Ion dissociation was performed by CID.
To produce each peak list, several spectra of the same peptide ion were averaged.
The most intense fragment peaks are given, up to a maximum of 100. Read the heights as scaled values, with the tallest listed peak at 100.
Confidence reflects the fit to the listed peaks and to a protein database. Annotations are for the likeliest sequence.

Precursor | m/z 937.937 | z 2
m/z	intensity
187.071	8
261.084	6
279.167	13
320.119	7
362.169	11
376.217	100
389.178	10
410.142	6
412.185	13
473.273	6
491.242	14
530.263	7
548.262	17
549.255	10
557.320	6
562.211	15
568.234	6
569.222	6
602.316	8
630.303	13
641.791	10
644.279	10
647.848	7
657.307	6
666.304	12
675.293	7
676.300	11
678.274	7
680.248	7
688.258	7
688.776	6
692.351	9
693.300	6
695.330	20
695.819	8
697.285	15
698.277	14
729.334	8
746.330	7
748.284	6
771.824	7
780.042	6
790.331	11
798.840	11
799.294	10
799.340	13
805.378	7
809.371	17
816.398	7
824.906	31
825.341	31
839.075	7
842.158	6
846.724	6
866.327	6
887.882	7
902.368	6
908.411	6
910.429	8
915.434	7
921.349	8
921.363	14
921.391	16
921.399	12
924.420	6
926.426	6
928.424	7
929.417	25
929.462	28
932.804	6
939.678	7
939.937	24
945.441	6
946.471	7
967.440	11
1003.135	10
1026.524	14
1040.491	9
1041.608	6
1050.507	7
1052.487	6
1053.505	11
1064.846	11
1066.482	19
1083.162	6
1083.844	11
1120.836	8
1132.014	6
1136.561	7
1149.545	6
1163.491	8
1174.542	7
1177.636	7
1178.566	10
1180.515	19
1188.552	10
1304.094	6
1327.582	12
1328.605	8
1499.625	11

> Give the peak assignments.
279.167: y2, 320.119: int FGD, 376.217: y3, 491.242: y4, 548.262: y5, 569.222: b5, 680.248: b6-17, 695.330: y6, 697.285: b6, 698.277: b6 13C, 809.371: y7, 825.341: b7, 921.399: b8-17, 929.417: parent-17^2, 1050.507: y9, 1066.482: b9, 1163.491: b10-17, 1178.566: y10, 1180.515: b10, 1327.582: b11, 1328.605: b11 13C, 1499.625: b13

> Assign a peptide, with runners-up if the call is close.
  DPNQNQQIQNFGDPFL - secure, 99%

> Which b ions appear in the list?
b5, b6, b7, b9, b10, b11 and b13.